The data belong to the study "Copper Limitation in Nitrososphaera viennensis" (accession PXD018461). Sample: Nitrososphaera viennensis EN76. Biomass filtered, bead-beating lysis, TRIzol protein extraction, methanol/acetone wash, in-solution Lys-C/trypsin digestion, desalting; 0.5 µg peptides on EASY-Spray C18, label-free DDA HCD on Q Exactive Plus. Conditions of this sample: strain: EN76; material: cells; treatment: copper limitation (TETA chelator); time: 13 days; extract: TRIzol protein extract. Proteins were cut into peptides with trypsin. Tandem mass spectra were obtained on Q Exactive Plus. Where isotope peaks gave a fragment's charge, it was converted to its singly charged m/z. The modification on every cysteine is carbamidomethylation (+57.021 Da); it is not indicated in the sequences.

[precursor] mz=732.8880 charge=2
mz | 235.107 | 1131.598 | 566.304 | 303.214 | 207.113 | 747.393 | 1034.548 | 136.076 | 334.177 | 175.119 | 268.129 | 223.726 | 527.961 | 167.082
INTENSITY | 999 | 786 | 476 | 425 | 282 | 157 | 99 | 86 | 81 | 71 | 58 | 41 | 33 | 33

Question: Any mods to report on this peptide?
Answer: No, nothing to report.

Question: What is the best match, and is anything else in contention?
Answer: YAVPSTVSEIDKR (confidence 99%)

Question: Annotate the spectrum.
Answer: 175.119 y1+; 303.214 y2+; 747.393 y6+; 1034.548 y9+; 1131.598 y10+; 566.304 y10++; 235.107 b2+; 334.177 b3+; 207.113 a2+; 136.076 imm Y